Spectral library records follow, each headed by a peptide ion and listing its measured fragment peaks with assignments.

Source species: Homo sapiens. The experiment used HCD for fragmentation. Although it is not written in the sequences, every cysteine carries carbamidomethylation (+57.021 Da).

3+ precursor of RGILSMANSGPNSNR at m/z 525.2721
175.121 / 0.12 = y_1 | 186.125 / 0.08 | 201.125 / 0.07 = LS internal | 202.084 / 0.09 = NS internal | 226.085 / 0.10 | 244.095 / 0.08 | 285.638 / 0.08 = y_5-NH3²⁺ | 289.164 / 0.08 = y_2
294.151 / 0.39 = y_5²⁺ | 376.197 / 0.24 = y_3 | 395.680 / 0.15 | 396.173 / 0.11 | 404.684 / 0.26 | 440.302 / 0.19 = b_4 | 456.743 / 0.13 = b_9-H2O²⁺ | 490.241 / 0.30 = y_4
508.214 / 0.11 | 508.713 / 0.11 | 509.324 / 0.31 = b_5-H2O | 517.223 / 0.32 | 517.716 / 0.22 | 527.335 / 0.58 = b_5 | 570.267 / 0.11 = y_5-NH3 | 587.295 / 1.00 = y_5
630.381 / 0.26 = a_6 | 644.317 / 0.67 = y_6 | 658.377 / 0.82 = b_6 | 678.364 / 0.08 | 701.422 / 0.24 = a_7 | 729.414 / 0.58 = b_7 | 731.346 / 0.44 = y_7 | 746.441 / 0.11
827.387 / 0.07 = y_8-H2O | 828.367 / 0.16 = y_8-NH3 | 835.483 / 0.09 | 843.457 / 0.29 = b_8 | 845.389 / 0.27 = y_8 | 899.402 / 0.11 = y_9-NH3 | 970.484 / 0.09 = b_10-NH3 | 987.508 / 0.10 = b_10
Estimated probability: 99%

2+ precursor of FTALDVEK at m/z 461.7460
120.081 / 0.98 = immonium F | 129.103 / 0.08 = y_1-H2O | 130.087 / 0.05 = y_1-NH3 | 136.076 / 0.08 | 143.118 / 0.05 | 147.113 / 0.10 = y_1 | 171.113 / 0.04 | 173.092 / 0.05 = TA internal
176.107 / 0.53 | 186.090 / 0.08 | 221.129 / 0.57 = a_2 | 229.118 / 0.04 = LD internal | 231.113 / 0.19 = b_2-H2O | 249.124 / 0.20 = b_2 | 258.146 / 0.10 = y_2-H2O | 276.156 / 0.15 = y_2
300.156 / 0.15 = ALD internal | 302.150 / 0.08 = b_3-H2O | 331.140 / 0.04 | 332.125 / 0.05 | 349.151 / 0.22 | 359.029 / 0.21 | 371.230 / 0.05 | 375.224 / 0.15 = y_3
399.224 / 0.06 = ALDV internal | 401.203 / 0.06 = TALD internal | 411.186 / 0.04 | 429.090 / 0.09 | 452.744 / 0.03 = precursor-H2O²⁺ | 490.252 / 0.18 = y_4 | 500.273 / 0.05 | 528.266 / 0.04
537.341 / 0.08 | 603.336 / 0.26 = y_5 | 640.348 / 0.04 | 674.373 / 1.00 = y_6 | 753.436 / 0.04 | 757.408 / 0.04 = y_7-H2O | 775.420 / 0.50 = y_7 | 785.405 / 0.09
Estimated probability: 99%